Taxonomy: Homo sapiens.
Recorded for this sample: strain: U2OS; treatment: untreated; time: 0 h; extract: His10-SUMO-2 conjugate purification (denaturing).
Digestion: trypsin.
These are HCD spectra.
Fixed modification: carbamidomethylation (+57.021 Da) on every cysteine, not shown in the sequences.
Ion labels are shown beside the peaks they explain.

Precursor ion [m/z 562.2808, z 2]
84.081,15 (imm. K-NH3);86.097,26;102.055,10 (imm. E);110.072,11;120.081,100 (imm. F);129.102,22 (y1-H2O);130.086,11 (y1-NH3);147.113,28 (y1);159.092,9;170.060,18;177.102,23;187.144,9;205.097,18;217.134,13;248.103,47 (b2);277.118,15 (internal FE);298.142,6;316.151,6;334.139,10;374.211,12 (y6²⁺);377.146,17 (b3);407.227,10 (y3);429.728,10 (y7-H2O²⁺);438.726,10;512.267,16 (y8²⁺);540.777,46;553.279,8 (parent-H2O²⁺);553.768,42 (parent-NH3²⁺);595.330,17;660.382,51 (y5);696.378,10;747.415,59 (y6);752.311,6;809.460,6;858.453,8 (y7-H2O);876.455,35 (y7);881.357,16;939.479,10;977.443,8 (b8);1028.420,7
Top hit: (carb)-GFESPRPYK
Confidence: 0.99
Modifications: carbamylation on the N-terminus; Molecular formula: C51H74N14O15; Theoretical neutral mass: 1122.5458 Da; Precursor error: +1.1 ppm; Cleavages seen: 6 of 8; Source protein: Transcription initiation factor TFIID subunit 2 (TAF2, Q6P1X5); Protein positions: 19-27; Organism: Homo sapiens; Observed mass: 1122.547 Da